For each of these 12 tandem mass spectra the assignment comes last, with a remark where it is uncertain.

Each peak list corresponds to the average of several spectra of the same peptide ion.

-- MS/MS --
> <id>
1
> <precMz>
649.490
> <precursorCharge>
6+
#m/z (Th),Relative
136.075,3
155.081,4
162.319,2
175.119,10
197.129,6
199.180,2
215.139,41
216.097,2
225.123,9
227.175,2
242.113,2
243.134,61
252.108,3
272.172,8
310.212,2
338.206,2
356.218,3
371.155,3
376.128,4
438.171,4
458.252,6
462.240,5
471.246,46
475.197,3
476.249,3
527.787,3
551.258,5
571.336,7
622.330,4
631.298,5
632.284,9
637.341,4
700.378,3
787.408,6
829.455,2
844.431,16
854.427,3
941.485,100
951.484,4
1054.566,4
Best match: FHRPQTLALGVC(+57.02)HGC(+57.02)QMMSN(+0.98)LRELIPGSELWPR (prob. 90%)
Modifications: carbamidomethylation on C12, carbamidomethylation on C15 and deamidation on N20; Elemental formula: C169H267N51O47S4; Bond coverage: 9 of 32; Residues the ladder does not order: F1-L24
Fragment annotation: internal PG = 155.081 | y_1 = 175.119 | internal TL-H2O = 197.129 | internal LI-CO = 199.180 | internal TL = 215.139 | internal EL-H2O = 225.123 | internal LI = 227.175 | internal PGS = 242.113 | internal EL = 243.134 | y_2 = 272.172 | internal ELI-H2O = 338.206 | internal ELI = 356.218 | internal PGSE = 371.155 | y_3 = 458.252 | y_8-H2O(2+) = 462.240 | y_8(2+) = 471.246 | y_9(2+) = 527.787 | y_4 = 571.336 | y_5 = 700.378 | y_6 = 787.408 | y_7 = 844.431 | y_8 = 941.485 | y_9 = 1054.566

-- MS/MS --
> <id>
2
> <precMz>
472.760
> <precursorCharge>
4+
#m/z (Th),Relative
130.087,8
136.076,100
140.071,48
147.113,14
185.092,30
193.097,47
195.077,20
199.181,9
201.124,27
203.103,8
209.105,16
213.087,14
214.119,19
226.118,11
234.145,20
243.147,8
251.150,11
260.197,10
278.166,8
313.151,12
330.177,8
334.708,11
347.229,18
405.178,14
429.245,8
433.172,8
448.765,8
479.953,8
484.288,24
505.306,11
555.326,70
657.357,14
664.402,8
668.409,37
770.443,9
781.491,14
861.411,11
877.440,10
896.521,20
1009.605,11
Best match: ETGYSNKVLDLIAHISK (prob. 99%)
Modifications: none; Elemental formula: C84H138N22O27; Bond coverage: 10 of 16; Protein: Glyceraldehyde-3-phosphate dehydrogenase A (gapA, P0A9B2); Residues the ladder does not order: E1-Y4, S5-V8
Fragment annotation: y_1-NH3 = 130.087 | immonium Y = 136.076 | y_1 = 147.113 | internal IS = 201.124 | a_2 = 203.103 | internal AH = 209.105 | b_2-H2O = 213.087 | y_2 = 234.145 | internal NK = 243.147 | internal HI = 251.150 | y_5(2+) = 278.166 | internal SNK = 330.177 | y_6(2+) = 334.708 | y_3 = 347.229 | internal SNKV = 429.245 | b_4-H2O = 433.172 | y_8(2+) = 448.765 | y_13(3+) = 479.953 | y_4 = 484.288 | y_9(2+) = 505.306 | y_5 = 555.326 | y_6 = 668.409 | y_7 = 781.491 | b_8-H2O = 861.411 | y_8 = 896.521 | y_9 = 1009.605

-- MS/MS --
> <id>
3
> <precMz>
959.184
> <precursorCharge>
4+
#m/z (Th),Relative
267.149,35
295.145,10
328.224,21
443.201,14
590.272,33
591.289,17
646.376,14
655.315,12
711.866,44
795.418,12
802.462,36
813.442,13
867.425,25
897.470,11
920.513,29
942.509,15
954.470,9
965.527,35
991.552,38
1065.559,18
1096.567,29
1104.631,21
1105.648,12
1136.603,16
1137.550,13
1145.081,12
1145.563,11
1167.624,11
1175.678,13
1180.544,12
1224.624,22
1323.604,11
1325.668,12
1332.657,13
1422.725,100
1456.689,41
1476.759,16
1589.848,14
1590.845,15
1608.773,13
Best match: FFEDDDGLHIHSFFFFEDAEDHAGNSTVAFTIR (prob. 60%)
Fragment annotation: a_2 = 267.149 | b_2 = 295.145 | y_9-NH3 = 991.552 | y_10 = 1065.559 | y_11 = 1136.603 | y_20(2+) = 1137.550 | y_31(3+) = 1180.544

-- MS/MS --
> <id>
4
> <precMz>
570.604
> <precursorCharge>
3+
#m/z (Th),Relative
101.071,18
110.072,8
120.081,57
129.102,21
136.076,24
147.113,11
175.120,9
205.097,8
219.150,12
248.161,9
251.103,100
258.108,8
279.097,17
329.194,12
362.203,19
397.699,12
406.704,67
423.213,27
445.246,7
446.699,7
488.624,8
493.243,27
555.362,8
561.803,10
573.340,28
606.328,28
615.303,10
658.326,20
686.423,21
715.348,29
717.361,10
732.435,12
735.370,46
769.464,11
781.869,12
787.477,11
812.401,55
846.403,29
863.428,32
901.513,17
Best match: FGFELAAHHDLHC(+57.02)R (prob. 90%)
Modifications: carbamidomethylation on C13; Elemental formula: C76H108N24O20S; Bond coverage: 4 of 13; Residues the ladder does not order: F3-E4, L5-C13
Fragment annotation: immonium H = 110.072 | immonium F = 120.081 | y_1 = 175.120 | b_2 = 205.097 | y_10(2+) = 615.303 | y_13(2+) = 781.869

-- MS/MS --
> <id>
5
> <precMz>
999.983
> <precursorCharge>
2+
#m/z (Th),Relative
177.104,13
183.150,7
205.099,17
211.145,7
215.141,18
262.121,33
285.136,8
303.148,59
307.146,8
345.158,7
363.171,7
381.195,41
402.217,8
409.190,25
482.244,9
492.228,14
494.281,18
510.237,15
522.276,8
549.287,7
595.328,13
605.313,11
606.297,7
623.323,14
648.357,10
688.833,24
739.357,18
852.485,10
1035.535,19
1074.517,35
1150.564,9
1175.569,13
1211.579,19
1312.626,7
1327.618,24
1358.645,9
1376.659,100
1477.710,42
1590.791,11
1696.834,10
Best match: GFGFITPEDGSKDVFVHF (prob. 99%)
Modifications: none; Elemental formula: C95H131N21O27; Bond coverage: 11 of 17; Protein: Cold shock-like protein CspE (cspE, P0A972); Residues the ladder does not order: G1-F2, P7-E8, G10-D13, H17-F18
Fragment annotation: a_2 = 177.104 | b_2 = 205.099 | internal IT = 215.141 | b_3 = 262.121 | y_2-H2O = 285.136 | y_2 = 303.148 | a_4 = 381.195 | y_3 = 402.217 | b_4 = 409.190 | a_5 = 494.281 | b_5 = 522.276 | y_4 = 549.287 | a_6 = 595.328 | b_6-H2O = 605.313 | b_6 = 623.323 | y_5 = 648.357 | y_12(2+) = 688.833 | y_13(2+) = 739.357 | y_9 = 1035.535 | y_10 = 1150.564 | y_12-H2O = 1358.645 | y_12 = 1376.659 | y_13 = 1477.710 | y_14 = 1590.791 | b_16 = 1696.834

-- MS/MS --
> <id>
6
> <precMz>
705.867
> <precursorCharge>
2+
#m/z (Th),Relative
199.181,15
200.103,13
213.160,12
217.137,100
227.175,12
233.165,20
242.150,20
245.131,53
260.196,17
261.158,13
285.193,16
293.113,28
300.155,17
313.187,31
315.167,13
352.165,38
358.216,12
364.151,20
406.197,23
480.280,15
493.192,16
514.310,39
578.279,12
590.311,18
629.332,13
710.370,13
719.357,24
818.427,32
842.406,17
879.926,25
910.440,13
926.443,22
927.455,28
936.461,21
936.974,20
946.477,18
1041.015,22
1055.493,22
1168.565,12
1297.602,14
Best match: GFFLQVEGASIDK (prob. 90%)
Modifications: none; Elemental formula: C65H99N15O20; Bond coverage: 5 of 12; Protein: Alkaline phosphatase (phoA, P00634); Residues the ladder does not order: G1-F3, G8-K13
Fragment annotation: b_3 = 352.165 | y_6 = 590.311 | y_7 = 719.357 | y_8 = 818.427 | y_9 = 946.477

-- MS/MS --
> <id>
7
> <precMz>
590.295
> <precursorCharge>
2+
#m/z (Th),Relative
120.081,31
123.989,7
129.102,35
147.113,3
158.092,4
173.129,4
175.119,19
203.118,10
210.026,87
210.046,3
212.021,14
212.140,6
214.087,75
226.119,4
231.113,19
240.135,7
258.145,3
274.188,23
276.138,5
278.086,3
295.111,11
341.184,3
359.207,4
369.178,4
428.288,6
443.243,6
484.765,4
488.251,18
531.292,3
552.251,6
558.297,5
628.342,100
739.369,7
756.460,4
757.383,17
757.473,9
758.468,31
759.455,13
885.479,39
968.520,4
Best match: FM(+15.99)KEPQEVR (prob. 99%)
Modifications: oxidation on M2; Elemental formula: C51H82N14O16S; Bond coverage: 6 of 8; Protein: ATP-dependent RNA helicase DeaD (deaD, P0A9P6); Residues the ladder does not order: F1-M2, Q6-E7
Fragment annotation: immonium F = 120.081 | y_1-NH3 = 158.092 | y_1 = 175.119 | internal PQ = 226.119 | b_2-CH4SO = 231.113 | internal KE-H2O = 240.135 | internal KE = 258.145 | y_2 = 274.188 | internal M(+15.99)K = 276.138 | b_2 = 295.111 | b_3-CH4SO = 359.207 | y_7(2+) = 443.243 | b_4-CH4SO = 488.251 | y_4 = 531.292 | b_4 = 552.251 | parent-CH4SO(2+) = 558.297 | y_5 = 628.342 | y_6-H2O = 739.369 | y_6 = 757.383 | y_7 = 885.479 | y_8-CH4SO = 968.520

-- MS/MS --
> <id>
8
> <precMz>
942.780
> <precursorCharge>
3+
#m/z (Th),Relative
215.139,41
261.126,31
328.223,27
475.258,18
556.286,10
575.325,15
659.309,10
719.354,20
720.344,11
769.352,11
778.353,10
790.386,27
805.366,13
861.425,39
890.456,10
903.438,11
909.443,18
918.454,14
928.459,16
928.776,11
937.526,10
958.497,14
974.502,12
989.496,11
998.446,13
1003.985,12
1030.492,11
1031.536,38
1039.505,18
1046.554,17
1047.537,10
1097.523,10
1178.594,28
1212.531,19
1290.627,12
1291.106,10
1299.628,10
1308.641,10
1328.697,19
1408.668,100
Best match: FKDEADVIAQAN(+0.98)DTEFGLAAYFYAR (prob. 99%)
Modifications: deamidation on N12; Elemental formula: C129H184N30O42; Bond coverage: 12 of 24; Protein: Succinate-semialdehyde dehydrogenase [NADP(+)] GabD (gabD, P25526); Residues the ladder does not order: F1-V7, Q10-D13, T14-E15, F22-Y23, A24-R25
Fragment annotation: y_4 = 556.286 | y_5 = 719.354 | y_6 = 790.386 | b_7 = 805.366 | y_7 = 861.425 | a_8 = 890.456 | b_8 = 918.454 | y_8 = 974.502 | b_9 = 989.496 | y_9 = 1031.536 | y_10 = 1178.594 | y_11-NH3 = 1290.627 | b_23(2+) = 1291.106 | y_12 = 1408.668

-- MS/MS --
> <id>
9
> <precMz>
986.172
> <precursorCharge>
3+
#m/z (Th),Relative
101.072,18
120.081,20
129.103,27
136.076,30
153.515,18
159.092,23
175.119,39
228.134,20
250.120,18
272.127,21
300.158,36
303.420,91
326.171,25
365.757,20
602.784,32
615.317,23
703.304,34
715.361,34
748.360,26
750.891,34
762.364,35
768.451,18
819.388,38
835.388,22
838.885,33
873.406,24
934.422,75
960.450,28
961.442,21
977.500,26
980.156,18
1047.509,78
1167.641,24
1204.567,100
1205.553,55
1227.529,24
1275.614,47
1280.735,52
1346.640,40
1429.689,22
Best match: GELVELIADKVLPVEM(+15.99)PFSAVYYSDR (prob. 90%)
Modifications: oxidation on M16; Elemental formula: C135H210N30O42S; Bond coverage: 8 of 25; Residues the ladder does not order: G1-L3, V4-V11, P13-M16, P17-F18, A20-V21, Y22-D25
Fragment annotation: immonium F = 120.081 | immonium Y = 136.076 | y_1 = 175.119 | b_3 = 300.158 | internal PVE = 326.171 | y_10(2+) = 602.784 | y_5 = 703.304 | y_14(2+) = 838.885 | y_7 = 873.406 | y_8 = 960.450 | y_8 M+1 = 961.442 | parent-H2O(3+) = 980.156 | b_11 = 1167.641 | y_10 = 1204.567 | y_10 M+1 = 1205.553 | b_12 = 1280.735

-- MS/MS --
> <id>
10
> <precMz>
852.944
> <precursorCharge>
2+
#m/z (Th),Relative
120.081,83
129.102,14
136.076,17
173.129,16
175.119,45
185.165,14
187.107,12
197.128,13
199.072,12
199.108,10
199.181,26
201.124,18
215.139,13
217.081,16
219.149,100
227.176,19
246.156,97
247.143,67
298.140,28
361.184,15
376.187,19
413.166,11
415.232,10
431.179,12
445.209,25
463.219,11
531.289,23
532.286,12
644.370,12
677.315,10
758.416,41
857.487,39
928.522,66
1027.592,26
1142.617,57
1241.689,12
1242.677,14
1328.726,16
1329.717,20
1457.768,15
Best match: FVESVDVAVN(+0.98)LGIDAR (prob. 99%)
Modifications: deamidation on N10; Elemental formula: C75H121N19O26; Bond coverage: 9 of 15; Protein: Large ribosomal subunit protein uL1 (rplA, P0A7L0); Residues the ladder does not order: F1-V2, V5-D6, V7-N10, G12-I13
Fragment annotation: immonium F = 120.081 | y_1 = 175.119 | internal SV = 187.107 | internal ES-H2O = 199.072 | internal ES = 217.081 | a_2 = 219.149 | y_2 = 246.156 | b_2 = 247.143 | y_3 = 361.184 | b_3 = 376.187 | internal ESVD = 431.179 | b_4-H2O = 445.209 | b_4 = 463.219 | y_5 = 531.289 | y_5 M+1 = 532.286 | y_6 = 644.370 | b_6 = 677.315 | y_12 = 1242.677 | y_13 = 1329.717

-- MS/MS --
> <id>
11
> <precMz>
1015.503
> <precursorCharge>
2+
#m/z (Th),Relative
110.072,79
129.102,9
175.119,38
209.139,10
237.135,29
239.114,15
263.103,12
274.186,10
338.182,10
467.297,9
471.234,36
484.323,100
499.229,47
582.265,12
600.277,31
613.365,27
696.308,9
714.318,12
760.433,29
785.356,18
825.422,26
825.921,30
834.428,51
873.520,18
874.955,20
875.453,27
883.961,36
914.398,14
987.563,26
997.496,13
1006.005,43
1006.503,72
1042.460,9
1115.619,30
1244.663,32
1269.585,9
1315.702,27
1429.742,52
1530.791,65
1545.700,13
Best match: FDVHTN(+0.98)AEQNLFEPIVR (prob. 70%); or FDVHTNAEQN(+0.98)LFEPIVR (prob. 30%)
Protein: DNA gyrase subunit B (gyrB, P0AES6)
Fragment annotation (top candidate): immonium H = 110.072 | y_1 = 175.119 | internal VH-CO = 209.139 | internal VH = 237.135 | internal HT = 239.114 | b_2 = 263.103 | y_2 = 274.186 | internal VHT = 338.182 | y_4-NH3 = 467.297 | a_4 = 471.234 | y_4 = 484.323 | b_4 = 499.229 | b_5-H2O = 582.265 | b_5 = 600.277 | y_5 = 613.365 | y_6 = 760.433 | y_14-H2O(2+) = 825.921 | y_7 = 873.520 | y_15-H2O(2+) = 875.453 | y_8 = 987.563 | parent-H2O(2+) = 1006.503 | y_9 = 1115.619 | y_10 = 1244.663 | y_11 = 1315.702

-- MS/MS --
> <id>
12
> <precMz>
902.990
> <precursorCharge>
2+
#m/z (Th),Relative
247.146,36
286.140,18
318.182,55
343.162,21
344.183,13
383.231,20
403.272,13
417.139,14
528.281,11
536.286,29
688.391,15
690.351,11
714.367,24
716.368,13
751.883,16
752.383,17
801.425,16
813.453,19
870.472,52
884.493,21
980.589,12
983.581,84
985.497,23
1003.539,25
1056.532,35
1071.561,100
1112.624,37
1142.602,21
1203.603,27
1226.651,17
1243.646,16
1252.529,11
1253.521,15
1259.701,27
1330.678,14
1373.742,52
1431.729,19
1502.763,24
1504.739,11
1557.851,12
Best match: FVAIN(+0.98)FEPVVGEILEK (prob. 90%)
Modifications: deamidation on N5; Elemental formula: C86H133N17O25; Bond coverage: 6 of 15; Protein: tRNA sulfurtransferase (thiI, P77718); Residues the ladder does not order: F1-V2, I4-N5, P8-V10, G11-K16
Fragment annotation: b_2 = 247.146 | internal VGE = 286.140 | b_3 = 318.182 | b_5-H2O = 528.281 | y_6 = 688.391 | y_9 = 983.581 | y_10 = 1112.624 | y_11 = 1259.701

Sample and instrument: In terms of species, the sample is from Escherichia coli. Precursors were fragmented using HCD.